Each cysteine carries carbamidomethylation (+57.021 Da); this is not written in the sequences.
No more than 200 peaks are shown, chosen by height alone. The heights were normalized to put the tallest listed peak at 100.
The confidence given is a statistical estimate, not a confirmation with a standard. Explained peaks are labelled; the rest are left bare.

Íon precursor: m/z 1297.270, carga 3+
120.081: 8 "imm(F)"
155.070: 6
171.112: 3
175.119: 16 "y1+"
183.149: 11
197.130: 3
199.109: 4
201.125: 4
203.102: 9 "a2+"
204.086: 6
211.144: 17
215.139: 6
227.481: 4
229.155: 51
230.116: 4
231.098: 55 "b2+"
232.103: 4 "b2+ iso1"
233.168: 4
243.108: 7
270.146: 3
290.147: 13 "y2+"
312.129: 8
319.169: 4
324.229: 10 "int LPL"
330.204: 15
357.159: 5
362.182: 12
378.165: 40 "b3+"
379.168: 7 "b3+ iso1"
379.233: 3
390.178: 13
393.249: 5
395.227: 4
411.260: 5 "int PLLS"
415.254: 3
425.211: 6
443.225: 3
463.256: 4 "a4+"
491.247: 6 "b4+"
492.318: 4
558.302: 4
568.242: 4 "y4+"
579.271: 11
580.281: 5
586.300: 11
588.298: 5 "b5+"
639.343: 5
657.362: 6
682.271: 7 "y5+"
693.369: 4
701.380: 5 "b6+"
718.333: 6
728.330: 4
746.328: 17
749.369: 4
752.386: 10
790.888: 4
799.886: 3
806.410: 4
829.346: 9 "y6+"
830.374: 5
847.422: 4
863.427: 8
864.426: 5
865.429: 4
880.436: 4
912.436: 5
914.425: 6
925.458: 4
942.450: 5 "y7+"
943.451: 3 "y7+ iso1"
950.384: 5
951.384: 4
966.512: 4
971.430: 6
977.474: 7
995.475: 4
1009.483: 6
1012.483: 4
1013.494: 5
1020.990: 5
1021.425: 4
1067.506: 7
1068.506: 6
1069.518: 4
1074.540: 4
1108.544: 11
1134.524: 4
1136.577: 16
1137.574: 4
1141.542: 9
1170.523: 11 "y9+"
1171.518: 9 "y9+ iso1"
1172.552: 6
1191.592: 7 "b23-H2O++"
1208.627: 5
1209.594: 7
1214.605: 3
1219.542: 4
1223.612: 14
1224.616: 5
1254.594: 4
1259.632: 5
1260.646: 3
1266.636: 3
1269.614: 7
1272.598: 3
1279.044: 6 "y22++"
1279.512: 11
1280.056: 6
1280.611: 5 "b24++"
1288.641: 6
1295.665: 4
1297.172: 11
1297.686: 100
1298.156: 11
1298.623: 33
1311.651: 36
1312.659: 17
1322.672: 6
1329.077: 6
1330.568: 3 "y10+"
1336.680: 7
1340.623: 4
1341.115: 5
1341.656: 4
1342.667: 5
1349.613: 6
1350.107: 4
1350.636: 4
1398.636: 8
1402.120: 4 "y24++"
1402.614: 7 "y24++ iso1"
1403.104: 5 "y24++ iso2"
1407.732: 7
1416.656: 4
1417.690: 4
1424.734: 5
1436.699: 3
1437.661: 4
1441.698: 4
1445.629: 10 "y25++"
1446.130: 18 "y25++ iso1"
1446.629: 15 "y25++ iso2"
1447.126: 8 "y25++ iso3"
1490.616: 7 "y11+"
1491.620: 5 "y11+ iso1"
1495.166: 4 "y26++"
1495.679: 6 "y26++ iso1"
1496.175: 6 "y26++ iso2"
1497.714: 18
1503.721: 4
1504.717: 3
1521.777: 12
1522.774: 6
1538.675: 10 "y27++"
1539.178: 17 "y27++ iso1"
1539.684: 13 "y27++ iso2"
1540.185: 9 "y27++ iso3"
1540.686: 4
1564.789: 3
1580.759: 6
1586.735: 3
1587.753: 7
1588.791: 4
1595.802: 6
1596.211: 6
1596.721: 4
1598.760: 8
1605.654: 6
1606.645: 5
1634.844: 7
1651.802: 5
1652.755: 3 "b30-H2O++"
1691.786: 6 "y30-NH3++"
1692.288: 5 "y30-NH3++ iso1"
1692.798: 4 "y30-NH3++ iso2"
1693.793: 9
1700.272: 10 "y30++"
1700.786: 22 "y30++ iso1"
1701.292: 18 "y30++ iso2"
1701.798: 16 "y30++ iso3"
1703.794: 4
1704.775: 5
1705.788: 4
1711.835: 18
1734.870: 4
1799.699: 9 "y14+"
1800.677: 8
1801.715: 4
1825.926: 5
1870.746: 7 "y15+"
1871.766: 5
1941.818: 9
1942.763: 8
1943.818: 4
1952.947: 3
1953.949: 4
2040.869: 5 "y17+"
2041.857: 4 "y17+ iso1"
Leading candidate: TEFLPLLSVSFVSENSVVAAGHDCCPMLFNYDDR
Conf.: 99%
Share of listed intensity explained: 32%
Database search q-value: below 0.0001
Source protein: Actin-related protein 2/3 complex subunit 1A (ARPC1A, Q1JP79)
Species: Bos taurus
Precursor neutral mass: 3888.788 Da
Order taken from the database: T1-E2, F11-V12, S13-V17, V18-A19, G21-D23, P26-M27, Y31-D32

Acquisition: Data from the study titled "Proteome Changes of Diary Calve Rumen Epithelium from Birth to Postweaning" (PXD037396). Species: Bos taurus. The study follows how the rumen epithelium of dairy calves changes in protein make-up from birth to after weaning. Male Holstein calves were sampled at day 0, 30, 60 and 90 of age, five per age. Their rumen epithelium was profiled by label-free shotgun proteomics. Peptides were generated by digestion with trypsin. Precursors were fragmented using HCD; instrument: Q Exactive HF.